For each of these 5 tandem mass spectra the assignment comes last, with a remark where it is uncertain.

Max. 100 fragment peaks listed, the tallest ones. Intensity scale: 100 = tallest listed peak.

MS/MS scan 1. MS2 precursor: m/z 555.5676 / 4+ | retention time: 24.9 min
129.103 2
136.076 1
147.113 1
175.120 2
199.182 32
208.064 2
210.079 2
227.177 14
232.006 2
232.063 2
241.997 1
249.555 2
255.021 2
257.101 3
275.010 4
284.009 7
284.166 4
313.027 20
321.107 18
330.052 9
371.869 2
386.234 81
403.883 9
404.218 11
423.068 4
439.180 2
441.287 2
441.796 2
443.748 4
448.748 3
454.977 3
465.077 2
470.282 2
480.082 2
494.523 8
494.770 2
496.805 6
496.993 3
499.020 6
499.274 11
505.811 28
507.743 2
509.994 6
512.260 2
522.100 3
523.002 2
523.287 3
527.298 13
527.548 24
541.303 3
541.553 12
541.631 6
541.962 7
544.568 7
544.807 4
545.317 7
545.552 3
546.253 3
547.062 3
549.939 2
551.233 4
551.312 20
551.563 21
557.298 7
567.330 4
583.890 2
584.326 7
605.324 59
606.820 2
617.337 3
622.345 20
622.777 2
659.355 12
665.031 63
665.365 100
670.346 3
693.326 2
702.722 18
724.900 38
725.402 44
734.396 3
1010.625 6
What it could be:
* LLQNKRKEPPEDVAQRAAR (prob. 0.99)
Formula: C94H163N33O29
Identified fragments:
y17+++ M+1: 665.37
y7++: 386.23
y17+++: 665.03
y11++: 605.32
b12++ M+1: 725.40
b12++: 724.90
a2: 199.18
b8++: 505.81
y18++++ M+1: 527.55
precursor-NH3++++ M+1: 551.56
precursor-NH3++++: 551.31
y16+++: 622.35
y18+++: 702.72
b2: 227.18
y18++++: 527.30
y11+++ M+1: 404.22
y11+++: 403.88
y15+++: 584.33
y14+++ M+1: 541.96
b8-H2O++: 496.81
y14+++: 541.63
y8++: 443.75
b7++: 441.29
y1: 175.12

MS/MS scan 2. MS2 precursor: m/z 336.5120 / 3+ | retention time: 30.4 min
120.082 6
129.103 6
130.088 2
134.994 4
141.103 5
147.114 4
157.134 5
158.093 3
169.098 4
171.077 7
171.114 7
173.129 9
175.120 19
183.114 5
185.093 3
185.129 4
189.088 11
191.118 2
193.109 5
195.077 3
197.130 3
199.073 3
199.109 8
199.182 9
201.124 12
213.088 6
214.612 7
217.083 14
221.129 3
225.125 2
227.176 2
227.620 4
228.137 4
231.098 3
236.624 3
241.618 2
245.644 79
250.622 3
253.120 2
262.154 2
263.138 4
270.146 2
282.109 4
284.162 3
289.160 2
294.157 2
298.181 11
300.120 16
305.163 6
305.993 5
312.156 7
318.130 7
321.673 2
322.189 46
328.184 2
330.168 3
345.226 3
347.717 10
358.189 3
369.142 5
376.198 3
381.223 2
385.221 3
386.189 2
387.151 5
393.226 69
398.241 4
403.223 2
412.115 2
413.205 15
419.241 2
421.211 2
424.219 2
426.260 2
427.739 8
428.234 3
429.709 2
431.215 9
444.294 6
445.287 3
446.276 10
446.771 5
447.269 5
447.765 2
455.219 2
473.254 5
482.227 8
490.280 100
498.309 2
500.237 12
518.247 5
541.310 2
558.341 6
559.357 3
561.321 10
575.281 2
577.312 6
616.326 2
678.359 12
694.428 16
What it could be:
* LSETSPAFR (prob. 0.99)
Formula: C44H70N12O15
Identified fragments:
y4: 490.28
y4++: 245.64
y3: 393.23
y2: 322.19
y1: 175.12
int. SET-H2O: 300.12
b4-H2O: 413.21
int. SE: 217.08
y6: 678.36
b2: 201.12
b5-H2O: 500.24
int. TS: 189.09
b4: 431.22
a2: 173.13
int. SET: 318.13
b3-H2O: 312.16
int. TS-H2O: 171.08
int. ET-H2O: 213.09
imm F: 120.08
y2-NH3: 305.16
y5: 577.31
int. PA-CO: 141.10
b5: 518.25
b2-H2O: 183.11
y4-NH3: 473.25
int. PA: 169.10
int. ET: 231.10
y1-NH3: 158.09
b3: 330.17
int. SE-H2O: 199.07
y3-NH3: 376.20
int. SP: 185.09
a4: 403.22
y5++: 289.16

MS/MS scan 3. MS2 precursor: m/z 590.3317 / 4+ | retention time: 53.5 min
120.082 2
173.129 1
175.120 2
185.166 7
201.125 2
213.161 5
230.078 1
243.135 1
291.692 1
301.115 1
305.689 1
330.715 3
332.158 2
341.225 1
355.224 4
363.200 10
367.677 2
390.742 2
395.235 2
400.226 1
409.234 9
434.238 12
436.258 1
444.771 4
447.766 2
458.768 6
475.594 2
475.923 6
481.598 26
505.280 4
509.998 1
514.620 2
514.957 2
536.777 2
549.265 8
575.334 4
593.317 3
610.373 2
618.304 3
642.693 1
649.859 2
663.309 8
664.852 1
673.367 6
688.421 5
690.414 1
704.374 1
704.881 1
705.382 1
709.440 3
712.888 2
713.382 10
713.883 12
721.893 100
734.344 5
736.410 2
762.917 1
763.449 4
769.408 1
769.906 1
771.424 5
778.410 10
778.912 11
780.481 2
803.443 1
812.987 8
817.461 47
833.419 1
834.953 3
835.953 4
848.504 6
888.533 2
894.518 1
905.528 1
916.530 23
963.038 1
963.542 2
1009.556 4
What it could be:
* SIRFALEVPGLRSVVANDASTR (prob. 0.99)
Formula: C102H172N32O32
Identified fragments:
y14++: 721.89
b7: 817.46
y14+++: 481.60
b8: 916.53
y14-NH3++ M+1: 713.88
y4: 434.24
y3: 363.20
y14-NH3++: 713.38
b7++: 409.23
y5: 549.27
b15++: 812.99
y6: 663.31
y13++: 673.37
b8++: 458.77
b16++: 848.50
y7: 734.34
b6: 688.42
y15++: 771.42
b14++: 763.45
y16++: 835.95
b5: 575.33
imm F: 120.08
y15+++ M+1: 514.96
y6++: 332.16
b2: 201.13
int. PGLRSV: 610.37
y15+++: 514.62
b18++ M+1: 963.54
y14-H2O++: 712.89
y7++: 367.68
a8: 888.53
y1: 175.12
b7-H2O++: 400.23
b17++: 905.53
a2: 173.13
b18++: 963.04
y15-NH3++: 762.92
int. ND: 230.08
y13-NH3++: 664.85
int. LE: 243.14
int. AND: 301.12
y8: 833.42

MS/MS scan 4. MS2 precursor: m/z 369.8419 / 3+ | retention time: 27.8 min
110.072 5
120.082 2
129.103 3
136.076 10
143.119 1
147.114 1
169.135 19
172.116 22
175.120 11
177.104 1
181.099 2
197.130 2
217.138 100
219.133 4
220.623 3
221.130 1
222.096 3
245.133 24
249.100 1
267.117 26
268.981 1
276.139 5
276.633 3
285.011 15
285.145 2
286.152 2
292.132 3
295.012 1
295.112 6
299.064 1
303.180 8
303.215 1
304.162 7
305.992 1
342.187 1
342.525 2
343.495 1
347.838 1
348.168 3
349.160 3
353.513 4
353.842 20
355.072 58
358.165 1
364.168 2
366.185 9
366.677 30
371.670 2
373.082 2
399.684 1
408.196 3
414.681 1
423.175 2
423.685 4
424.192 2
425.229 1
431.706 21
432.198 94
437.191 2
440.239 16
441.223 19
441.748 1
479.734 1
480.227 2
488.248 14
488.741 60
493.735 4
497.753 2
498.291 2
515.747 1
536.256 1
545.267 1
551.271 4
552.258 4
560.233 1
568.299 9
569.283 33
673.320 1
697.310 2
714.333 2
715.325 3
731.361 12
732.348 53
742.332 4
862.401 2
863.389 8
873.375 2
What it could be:
* MLMYQ[Deamidated]HQR (prob. 0.75)
* MLMYQHQ[Deamidated]R (prob. 0.20)
The fragments leave the site open.
Identified fragments (best match):
a2: 217.14
y6++: 432.20
y7++: 488.74
y5: 732.35
y4: 569.28
y5++: 366.68
int. MY-CO: 267.12
b2: 245.13
y3: 440.24
y1: 175.12
imm Y: 136.08
y6: 863.39
y2: 303.18
int. MY: 295.11
imm H: 110.07
y6-NH3++: 423.69
y4-H2O: 551.27
y4-NH3: 552.26
y4-NH3++: 276.63
int. LMY: 408.20
y5-NH3: 715.33
y3++: 220.62
y7-NH3++: 480.23
y4++: 285.15
precursor-NH3+++: 364.17
y2-NH3: 286.15
b3-H2O: 358.17

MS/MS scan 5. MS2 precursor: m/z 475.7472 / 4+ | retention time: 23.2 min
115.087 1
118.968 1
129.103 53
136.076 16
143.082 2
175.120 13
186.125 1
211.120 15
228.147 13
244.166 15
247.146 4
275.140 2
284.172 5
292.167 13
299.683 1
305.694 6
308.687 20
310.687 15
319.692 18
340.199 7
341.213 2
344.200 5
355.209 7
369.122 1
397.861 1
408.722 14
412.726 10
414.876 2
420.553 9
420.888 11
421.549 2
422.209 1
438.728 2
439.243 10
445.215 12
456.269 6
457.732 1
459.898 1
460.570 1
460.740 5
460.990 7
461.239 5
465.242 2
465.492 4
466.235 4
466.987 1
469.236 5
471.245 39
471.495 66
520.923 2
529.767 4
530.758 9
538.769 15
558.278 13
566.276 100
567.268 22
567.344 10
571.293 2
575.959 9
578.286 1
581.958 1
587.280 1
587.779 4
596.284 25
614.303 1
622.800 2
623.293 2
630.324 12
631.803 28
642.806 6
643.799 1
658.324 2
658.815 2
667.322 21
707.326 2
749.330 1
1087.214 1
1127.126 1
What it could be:
* ARPGGKAADEAMEERRR (prob. 0.99)
Formula: C75H130N30O26S
Identified fragments:
precursor-NH3++++: 471.50
precursor-H2O++++: 471.25
y10++: 631.80
y9++: 596.28
y11++: 667.32
y4++: 308.69
b7++: 319.69
y3++: 244.17
y8++: 538.77
b7-H2O++: 310.69
b2-NH3: 211.12
b2: 228.15
y15+++: 558.28
y1: 175.12
y11+++: 445.22
b6: 567.34
b5: 439.24
b9++: 412.73
b16+++: 575.96
int. PGGK: 340.20
b8++: 355.21
b13++: 642.81
b6++: 284.17
y8-H2O++: 529.77
y7-H2O++: 465.24
y6++: 438.73
y10-H2O++: 622.80
int. AA: 143.08
y11-NH3++: 658.82
y11-H2O++: 658.32
y10-NH3++: 623.29
b14++: 707.33
y9-H2O++: 587.28
b12++: 578.29
y4-H2O++: 299.68
int. AA-CO: 115.09
y9+++: 397.86
int. GK: 186.13

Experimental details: This one is from Homo sapiens. Digestion protease: trypsin. The experiment used HCD for fragmentation.